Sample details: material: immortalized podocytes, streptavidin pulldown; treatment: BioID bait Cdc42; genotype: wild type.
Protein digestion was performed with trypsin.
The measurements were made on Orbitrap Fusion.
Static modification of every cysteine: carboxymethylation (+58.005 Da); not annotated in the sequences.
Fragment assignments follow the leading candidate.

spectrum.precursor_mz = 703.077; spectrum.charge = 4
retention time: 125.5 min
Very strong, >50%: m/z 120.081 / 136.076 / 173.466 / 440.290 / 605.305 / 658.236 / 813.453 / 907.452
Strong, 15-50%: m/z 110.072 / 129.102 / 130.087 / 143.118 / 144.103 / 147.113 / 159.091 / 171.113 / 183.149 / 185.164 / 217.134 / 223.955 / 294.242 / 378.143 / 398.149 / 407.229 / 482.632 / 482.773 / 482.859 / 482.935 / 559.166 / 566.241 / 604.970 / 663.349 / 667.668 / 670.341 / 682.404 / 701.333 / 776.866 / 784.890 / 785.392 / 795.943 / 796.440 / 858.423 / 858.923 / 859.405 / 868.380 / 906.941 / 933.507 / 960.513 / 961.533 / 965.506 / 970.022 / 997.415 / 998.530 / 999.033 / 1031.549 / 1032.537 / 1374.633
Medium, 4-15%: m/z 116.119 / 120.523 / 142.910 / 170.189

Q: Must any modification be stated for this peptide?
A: No.

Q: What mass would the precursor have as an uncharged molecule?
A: 2808.279 Da, found by subtracting 1.00728 from the m/z and multiplying the difference by 4.

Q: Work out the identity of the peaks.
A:
ion	m/z
y1	147.11
y4	440.29
y6	682.40
y8	933.51
y13^2	784.89
y14^2	858.42
y15^2	906.94
y15^3	604.97
b3	398.15
b4	559.17
b5	658.24
b6^2	378.14
b7	868.38
b8	997.42
y1-H2O	129.10
y1-NH3	130.09
H immonium	110.07
F immonium	120.08
Y immonium	136.08
y15^3 13C	605.31
y14^2 13C	858.92

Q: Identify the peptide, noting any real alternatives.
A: CVHCVPLEPFDEDYLNHLEPPVK 0.99

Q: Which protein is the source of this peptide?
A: Nuclear protein localization protein 4 homolog (NPLOC4, Q8TAT6), residues 138 to 160.